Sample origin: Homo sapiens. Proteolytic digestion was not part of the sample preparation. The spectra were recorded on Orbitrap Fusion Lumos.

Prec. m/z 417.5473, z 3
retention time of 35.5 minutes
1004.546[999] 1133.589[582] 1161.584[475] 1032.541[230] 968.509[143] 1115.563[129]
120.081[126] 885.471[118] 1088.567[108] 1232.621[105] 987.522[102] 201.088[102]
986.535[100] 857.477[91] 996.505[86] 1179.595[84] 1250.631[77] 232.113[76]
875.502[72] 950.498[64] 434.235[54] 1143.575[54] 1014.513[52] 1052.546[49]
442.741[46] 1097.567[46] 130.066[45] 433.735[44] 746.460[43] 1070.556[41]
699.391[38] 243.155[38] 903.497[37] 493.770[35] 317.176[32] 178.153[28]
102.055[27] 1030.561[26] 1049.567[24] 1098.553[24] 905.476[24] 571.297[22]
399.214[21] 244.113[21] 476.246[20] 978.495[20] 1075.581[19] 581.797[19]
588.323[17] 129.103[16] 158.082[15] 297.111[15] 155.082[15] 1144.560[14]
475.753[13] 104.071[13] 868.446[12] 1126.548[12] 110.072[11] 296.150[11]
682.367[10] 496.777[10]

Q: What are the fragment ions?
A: a1 (102.055); imm. F (120.081); y2-18 (201.088); b6-18^2+ (434.235); y7^2+ (496.777); b4 (571.297); b5-17 (682.367); b5 (699.391); a6 (857.477); b6-17 (868.446); b6 (885.471); a7 (1004.546); b7 (1032.541); a8 (1133.589); b8-18 (1143.575); b8-17 (1144.560); b8 (1161.584); precursor (1250.631)

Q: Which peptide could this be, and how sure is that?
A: EERRKWFEA [99%]